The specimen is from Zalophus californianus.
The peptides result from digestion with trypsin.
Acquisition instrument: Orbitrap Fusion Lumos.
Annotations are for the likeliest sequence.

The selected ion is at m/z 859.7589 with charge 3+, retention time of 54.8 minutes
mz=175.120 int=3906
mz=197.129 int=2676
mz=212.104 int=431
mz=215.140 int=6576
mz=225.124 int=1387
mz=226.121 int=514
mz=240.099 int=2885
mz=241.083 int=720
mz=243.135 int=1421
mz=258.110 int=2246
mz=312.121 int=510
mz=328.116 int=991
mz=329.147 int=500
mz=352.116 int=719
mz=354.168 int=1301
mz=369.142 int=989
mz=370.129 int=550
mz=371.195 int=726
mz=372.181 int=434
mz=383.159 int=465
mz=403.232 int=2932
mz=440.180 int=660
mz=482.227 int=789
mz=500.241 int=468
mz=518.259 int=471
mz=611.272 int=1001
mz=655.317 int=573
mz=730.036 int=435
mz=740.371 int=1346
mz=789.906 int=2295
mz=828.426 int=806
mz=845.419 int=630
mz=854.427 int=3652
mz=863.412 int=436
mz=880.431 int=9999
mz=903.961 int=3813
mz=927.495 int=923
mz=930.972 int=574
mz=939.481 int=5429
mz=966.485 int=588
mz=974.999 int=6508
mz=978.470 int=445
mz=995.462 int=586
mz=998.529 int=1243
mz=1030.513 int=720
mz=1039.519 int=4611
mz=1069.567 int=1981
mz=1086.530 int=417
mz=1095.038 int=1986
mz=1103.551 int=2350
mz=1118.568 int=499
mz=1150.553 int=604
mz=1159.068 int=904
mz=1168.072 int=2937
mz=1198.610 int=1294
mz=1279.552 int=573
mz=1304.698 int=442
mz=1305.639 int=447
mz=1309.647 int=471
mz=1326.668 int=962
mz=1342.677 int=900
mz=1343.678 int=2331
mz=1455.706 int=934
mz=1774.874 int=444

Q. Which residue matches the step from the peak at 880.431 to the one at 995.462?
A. Between the peaks lies a gap of 115.031, matching aspartate (D), for which the residue mass is 115.027.

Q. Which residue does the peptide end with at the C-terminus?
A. Arginine, written R.

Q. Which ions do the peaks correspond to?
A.
- 880.431: y7
- 215.140: a2
- 974.999: y17++
- 939.481: y16++
- 1039.519: y18++
- 175.120: y1
- 903.961: y15++
- 854.427: y14++
- 1168.072: y20++
- 403.232: y3
- 240.099: internal EQ-H2O
- 1103.551: y19++
- 789.906: y13++
- 258.110: internal EQ
- 1095.038: y19-NH3++
- 243.135: b2
- 225.124: b2-H2O
- 740.371: y12++
- 354.168: b3-H2O
- 611.272: b5-H2O
- 1159.068: y20-H2O++
- 482.227: b4-H2O
- 371.195: internal IEQ
- 1030.513: b18++
- 845.419: y14-H2O++
- 966.485: y17-NH3++
- 995.462: y8
- 930.972: y16-NH3++
- 655.317: y5
- 226.121: internal PQ
- 329.147: internal QEA
- 518.259: y4
- 500.241: b4
- 863.412: y7-NH3
- 372.181: b3

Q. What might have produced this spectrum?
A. EIEQEAAVEVSQLRDPQHDLDR
Assignment confidence: 0.99

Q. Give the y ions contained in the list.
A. y1, y3, y4, y5, y7, y8, y12, y13, y14, y15, y16, y17, y18, y19 and y20.

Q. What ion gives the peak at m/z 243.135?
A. m/z 243.135 represents b2, namely the first 2 residues (EI), charge 1+.

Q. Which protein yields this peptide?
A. Cytochrome b-c1 complex subunit Rieske, mitochondrial (LOC113936090, A0A6J2F0D7), residues 183 to 204.